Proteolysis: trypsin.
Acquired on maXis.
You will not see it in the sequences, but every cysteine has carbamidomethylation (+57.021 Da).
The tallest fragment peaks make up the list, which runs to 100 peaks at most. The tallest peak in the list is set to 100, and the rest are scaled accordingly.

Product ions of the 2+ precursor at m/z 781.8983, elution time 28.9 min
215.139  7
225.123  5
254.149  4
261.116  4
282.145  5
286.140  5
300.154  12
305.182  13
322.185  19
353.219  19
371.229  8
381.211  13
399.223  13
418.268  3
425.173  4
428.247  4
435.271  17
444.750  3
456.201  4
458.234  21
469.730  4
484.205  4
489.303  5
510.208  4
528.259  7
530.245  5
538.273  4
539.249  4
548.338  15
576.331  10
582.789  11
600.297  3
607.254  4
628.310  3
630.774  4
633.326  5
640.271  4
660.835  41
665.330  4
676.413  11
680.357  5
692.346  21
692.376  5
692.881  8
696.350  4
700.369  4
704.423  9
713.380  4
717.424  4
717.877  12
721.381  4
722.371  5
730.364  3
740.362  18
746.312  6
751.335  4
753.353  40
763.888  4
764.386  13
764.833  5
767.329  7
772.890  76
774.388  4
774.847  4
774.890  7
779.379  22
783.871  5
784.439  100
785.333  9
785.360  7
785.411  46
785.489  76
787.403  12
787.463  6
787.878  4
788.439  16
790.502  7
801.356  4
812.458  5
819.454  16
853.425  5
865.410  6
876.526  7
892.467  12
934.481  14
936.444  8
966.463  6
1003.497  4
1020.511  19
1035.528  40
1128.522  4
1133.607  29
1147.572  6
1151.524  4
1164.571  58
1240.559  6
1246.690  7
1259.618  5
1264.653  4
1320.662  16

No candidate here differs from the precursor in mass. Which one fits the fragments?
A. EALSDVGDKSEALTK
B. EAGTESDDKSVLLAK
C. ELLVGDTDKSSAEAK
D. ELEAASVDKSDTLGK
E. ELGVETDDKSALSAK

E

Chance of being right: 0.99
Peak annotations: 215.139 [a2] | 225.123 [b2-H2O] | 282.145 [b3-H2O] | 286.140 [int GVE] | 300.154 [b3] | 305.182 [y3] | 371.229 [a4] | 381.211 [b4-H2O] | 399.223 [b4] | 418.268 [y4] | 489.303 [y5] | 576.331 [y6] | 582.789 [y11^2+] | 660.835 [y13^2+] | 704.423 [y7] | 772.890 [parent-H2O^2+] | 819.454 [y8] | 934.481 [y9] | 1035.528 [y10] | 1164.571 [y11] | 1320.662 [y13]